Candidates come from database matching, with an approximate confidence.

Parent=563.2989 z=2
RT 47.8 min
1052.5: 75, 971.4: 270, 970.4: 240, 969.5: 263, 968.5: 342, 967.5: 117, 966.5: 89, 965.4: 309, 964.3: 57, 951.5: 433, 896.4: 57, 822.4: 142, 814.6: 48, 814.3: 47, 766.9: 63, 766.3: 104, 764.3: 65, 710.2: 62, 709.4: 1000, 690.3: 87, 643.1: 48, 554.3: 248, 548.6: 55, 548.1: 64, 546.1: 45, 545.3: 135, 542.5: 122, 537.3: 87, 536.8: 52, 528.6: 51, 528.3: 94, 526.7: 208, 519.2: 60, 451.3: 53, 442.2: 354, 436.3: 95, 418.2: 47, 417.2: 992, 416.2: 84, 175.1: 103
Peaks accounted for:
175.1: y(1) +R
417.2: y(3) +LE
690.3: y(6) +SAD
436.3: b(1) +(tmtpro)-M
709.4: b(4) +SAD
822.4: b(5) +L
951.5: b(6) +E
554.3: precursor-H2O++
418.2: y(3) iso1
710.2: b(4) iso1
Possible identities:
#1 (tmtpro)-MSADLER [fairly confident, 85%]
PTMs: a TMTpro tag on the N-terminus | Elemental formula: C40[13C]7H81N11[15N]2O16S | Error: +1.1 ppm | Share of listed intensity explained: 47% | Bonds covered: 4 of 6 | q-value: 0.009 | Neutral mass: 1124.583 Da | Residues whose order the peaks leave open: S2-D4

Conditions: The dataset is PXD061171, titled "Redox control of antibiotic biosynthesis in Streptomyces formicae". In terms of species, the sample is from Streptomyces formicae. Sample conditions: material: whole-cell biomass; medium: SFM agar; time: 5 days growth. The digest was prepared with trypsin. The instrument was Orbitrap Eclipse, and the fragmentation method was CID. Expect fragment mass errors of up to 0.5 m/z.